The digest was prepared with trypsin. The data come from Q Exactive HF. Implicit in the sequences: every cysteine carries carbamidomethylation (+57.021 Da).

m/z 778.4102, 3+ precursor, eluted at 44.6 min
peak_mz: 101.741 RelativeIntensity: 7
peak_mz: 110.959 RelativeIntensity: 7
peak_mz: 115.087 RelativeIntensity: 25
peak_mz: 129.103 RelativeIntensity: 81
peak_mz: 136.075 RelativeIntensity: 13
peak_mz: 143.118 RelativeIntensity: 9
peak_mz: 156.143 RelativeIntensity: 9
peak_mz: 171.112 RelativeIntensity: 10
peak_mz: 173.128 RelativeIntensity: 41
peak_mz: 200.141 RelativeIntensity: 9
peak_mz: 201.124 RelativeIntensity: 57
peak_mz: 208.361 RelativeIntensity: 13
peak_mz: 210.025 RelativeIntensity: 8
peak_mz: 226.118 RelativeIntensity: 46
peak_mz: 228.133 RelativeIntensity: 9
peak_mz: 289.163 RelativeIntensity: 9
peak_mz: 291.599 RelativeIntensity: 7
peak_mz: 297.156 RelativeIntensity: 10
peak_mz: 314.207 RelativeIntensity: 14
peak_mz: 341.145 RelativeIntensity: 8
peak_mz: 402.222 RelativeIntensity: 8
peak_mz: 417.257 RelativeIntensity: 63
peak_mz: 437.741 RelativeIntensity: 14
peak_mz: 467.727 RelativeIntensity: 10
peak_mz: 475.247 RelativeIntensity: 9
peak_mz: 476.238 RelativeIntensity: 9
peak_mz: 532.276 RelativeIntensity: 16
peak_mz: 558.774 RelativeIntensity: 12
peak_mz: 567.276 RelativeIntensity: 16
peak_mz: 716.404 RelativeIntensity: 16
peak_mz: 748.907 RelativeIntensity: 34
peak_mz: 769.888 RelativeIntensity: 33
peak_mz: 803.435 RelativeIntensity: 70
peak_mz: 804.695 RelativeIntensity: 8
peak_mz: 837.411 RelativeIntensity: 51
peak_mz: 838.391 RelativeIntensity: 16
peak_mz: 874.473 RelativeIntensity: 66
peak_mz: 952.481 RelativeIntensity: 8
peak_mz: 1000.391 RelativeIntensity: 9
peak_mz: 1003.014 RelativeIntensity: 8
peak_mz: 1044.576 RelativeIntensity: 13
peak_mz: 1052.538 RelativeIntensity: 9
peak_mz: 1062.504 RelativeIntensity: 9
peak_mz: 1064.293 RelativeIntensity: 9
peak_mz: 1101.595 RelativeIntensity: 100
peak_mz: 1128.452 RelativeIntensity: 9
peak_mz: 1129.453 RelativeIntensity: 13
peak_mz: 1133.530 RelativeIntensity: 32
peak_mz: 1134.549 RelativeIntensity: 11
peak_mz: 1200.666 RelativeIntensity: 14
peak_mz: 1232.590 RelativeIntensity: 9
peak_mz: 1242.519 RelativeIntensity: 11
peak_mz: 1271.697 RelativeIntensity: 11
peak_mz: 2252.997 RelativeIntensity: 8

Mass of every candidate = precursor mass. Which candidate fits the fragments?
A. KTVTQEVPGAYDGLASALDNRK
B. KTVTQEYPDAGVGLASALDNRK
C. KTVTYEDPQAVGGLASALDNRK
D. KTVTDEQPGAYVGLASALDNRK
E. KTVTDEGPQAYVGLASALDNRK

Best fit: C
b and y ion matches: 11 for A, 16 for B, 20 for C, 11 for D and 11 for E.

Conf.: 99%
Fragment ions:
y1-H2O 129.103
imm. Y 136.075
internal-AV-CO 143.118
internal-AV 171.112
internal-TV-CO 173.128
internal-TV 201.124
internal-PQ 226.118
internal-AVG 228.133
internal-PQA 297.156
internal-DPQ 341.145
y7^2 402.222
y3 417.257
y8^2 437.741
b8^2 467.727
y4 532.276
b10-NH3^2 558.774
b10^2 567.276
y6 716.404
y15^2 748.907
y7 803.435
b7 837.411
y8 874.473
y18^2 952.481
y19^2 1003.014
y10 1044.576
y20^2 1052.538
b9 1062.504
y11 1101.595
b10 1133.530
y12 1200.666
y13 1271.697